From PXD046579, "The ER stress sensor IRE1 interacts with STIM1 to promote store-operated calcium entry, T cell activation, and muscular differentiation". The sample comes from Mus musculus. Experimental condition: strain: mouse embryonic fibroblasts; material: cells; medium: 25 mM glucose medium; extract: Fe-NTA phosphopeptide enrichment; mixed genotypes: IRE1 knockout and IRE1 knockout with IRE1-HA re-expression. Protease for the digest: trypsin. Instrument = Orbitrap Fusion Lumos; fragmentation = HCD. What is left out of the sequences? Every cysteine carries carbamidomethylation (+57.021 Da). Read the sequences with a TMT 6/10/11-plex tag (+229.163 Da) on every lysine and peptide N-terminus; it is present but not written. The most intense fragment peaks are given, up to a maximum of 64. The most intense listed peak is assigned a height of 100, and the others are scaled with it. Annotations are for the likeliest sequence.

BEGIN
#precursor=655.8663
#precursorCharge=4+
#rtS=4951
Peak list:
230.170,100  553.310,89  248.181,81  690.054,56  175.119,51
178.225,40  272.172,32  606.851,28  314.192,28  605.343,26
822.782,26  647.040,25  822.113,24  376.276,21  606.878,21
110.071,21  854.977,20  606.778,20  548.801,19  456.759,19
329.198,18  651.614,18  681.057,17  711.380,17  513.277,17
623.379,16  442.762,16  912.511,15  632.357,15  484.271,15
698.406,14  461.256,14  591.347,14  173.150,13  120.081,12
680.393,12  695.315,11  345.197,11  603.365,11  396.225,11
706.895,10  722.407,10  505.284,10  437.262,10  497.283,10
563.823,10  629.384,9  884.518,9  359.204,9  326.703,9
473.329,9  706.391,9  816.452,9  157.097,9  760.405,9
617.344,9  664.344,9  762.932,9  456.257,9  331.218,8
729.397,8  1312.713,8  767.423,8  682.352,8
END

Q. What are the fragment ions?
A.
175.119: y1 +R
359.204: y3 +PS
456.257: y4 +P
553.310: y5 +P
682.352: y6 +E
1312.713: y10
706.391: y11^2+ +V
762.932: y12^2+ +L
854.977: y14^2+ +PS
345.197: b1 +D
912.511: b6
456.759: b6^2+
505.284: b7^2+ +P
548.801: b8^2+ +S
605.343: b9^2+ +L
647.040: b14^3+
690.054: b15^3+ +E
722.407: b16^3+ +P
664.344: y6-H2O
484.271: b2-NH3
680.393: b4-NH3
767.423: b5-NH3
884.518: a6
651.614: p-NH3^4+
230.170: intact tag
706.895: y11^2+ M+1

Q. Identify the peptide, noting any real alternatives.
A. DRPVSQPSLVGSKEEPPPSR, firm

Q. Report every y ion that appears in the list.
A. y1, y3, y4, y5, y6, y10, y11, y12 and y14.

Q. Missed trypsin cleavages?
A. Missed cleavages: 1; C-terminal to K13.

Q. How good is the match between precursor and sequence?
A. Theoretical m/z = 655.8669, thus error = -1.0 ppm.